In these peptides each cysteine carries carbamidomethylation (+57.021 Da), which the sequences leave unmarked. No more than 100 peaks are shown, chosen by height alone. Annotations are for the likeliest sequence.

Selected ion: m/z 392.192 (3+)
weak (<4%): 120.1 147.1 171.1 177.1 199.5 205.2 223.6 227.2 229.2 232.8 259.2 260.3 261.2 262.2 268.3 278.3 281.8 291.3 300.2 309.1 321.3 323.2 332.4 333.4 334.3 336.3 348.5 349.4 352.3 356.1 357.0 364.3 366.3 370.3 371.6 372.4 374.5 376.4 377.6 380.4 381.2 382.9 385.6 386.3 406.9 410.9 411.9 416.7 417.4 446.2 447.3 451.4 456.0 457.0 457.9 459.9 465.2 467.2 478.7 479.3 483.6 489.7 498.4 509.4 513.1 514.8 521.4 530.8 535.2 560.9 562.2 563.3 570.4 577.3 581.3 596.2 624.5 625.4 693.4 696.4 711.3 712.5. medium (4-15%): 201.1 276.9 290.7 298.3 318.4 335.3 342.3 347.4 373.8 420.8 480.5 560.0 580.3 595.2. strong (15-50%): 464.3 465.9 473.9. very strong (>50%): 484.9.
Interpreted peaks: 464.3: y4, 473.9: y8(2+), 335.3: y3, 420.8: b7(2+), 580.3: b5, 595.2: y5, 290.7: b5(2+), 298.3: y5(2+), 201.1: a2, 465.2: y4 isotope, 479.3: b4, 581.3: b5 isotope, 711.3: b6, 596.2: y5 isotope, 712.5: b6 isotope
Leading candidate: DIHITMEGMK - 99%
Chemical formula: C49H83N13O16S2
Theoretical neutral mass: 1173.5522 Da
Explained intensity: 25%
Bond coverage: 5 of 9
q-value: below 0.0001

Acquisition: The sample was prepared from Magallana gigas. The peptides result from digestion with trypsin. The fragment scans are low resolution (about ±0.5 m/z).